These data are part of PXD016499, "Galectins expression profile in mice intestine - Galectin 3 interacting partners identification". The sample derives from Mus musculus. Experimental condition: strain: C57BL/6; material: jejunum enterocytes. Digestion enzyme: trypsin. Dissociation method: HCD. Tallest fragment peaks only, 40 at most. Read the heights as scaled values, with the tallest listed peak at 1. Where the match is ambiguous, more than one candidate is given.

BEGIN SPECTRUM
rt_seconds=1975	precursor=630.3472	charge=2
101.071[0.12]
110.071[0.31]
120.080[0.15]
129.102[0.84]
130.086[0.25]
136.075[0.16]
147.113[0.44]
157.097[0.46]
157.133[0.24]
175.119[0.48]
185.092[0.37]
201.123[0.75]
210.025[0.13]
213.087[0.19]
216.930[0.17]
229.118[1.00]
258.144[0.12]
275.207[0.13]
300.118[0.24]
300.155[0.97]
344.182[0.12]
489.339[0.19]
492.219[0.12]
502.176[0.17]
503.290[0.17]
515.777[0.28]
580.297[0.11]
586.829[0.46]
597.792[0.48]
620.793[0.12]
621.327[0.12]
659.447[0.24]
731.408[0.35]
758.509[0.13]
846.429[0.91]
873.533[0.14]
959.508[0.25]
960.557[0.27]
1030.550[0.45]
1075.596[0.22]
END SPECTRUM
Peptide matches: {"SPDSDVAVTLKK": "99%"}
Calculated monoisotopic mass: 1258.6769 Da
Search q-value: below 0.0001
Observed mass: 1258.680 Da
Labelled peaks: 147.113 (y1+) | 275.207 (y2+) | 489.339 (y4+) | 659.447 (y6+) | 758.509 (y7+) | 873.533 (y8+) | 1075.596 (y10+) | 586.829 (y11++) | 185.092 (b2+) | 300.118 (b3+) | 502.176 (b5+) | 129.102 (y1-H2O+) | 130.086 (y1-NH3+) | 157.097 (a2+)